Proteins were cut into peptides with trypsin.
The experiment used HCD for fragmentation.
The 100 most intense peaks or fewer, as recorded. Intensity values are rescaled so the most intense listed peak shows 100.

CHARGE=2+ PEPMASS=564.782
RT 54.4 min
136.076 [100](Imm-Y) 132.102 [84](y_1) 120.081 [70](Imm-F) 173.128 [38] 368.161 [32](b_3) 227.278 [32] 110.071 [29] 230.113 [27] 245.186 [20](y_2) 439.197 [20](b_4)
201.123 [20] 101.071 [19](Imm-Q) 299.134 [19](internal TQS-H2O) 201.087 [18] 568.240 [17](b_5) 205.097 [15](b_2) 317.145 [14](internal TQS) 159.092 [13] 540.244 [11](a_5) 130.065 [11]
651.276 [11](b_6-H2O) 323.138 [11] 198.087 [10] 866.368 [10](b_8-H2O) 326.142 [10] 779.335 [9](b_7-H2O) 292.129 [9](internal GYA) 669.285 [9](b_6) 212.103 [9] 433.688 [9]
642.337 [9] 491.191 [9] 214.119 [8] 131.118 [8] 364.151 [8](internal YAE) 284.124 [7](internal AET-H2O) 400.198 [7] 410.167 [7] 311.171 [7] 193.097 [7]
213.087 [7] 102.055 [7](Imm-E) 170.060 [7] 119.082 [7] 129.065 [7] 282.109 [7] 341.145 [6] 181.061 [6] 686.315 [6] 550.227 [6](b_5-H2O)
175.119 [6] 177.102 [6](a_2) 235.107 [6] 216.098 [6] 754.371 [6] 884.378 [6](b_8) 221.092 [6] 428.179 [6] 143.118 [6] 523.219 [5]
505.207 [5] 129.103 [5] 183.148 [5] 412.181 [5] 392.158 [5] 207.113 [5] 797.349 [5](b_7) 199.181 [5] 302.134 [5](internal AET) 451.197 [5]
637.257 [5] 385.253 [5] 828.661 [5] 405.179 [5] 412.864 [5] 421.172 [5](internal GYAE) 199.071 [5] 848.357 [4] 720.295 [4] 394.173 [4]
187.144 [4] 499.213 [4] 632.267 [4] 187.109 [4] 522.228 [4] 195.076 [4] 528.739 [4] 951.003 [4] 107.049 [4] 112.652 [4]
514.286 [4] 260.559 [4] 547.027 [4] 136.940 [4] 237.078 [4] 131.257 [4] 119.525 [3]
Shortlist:
#1 FGYAETQSLI - 0.99
PTMs: none; Monoisotopic mass: 1127.5499 Da; Cleavages seen: 8 of 9; Precursor neutral mass: 1127.549 Da; Order not shown by the fragments: F1-G2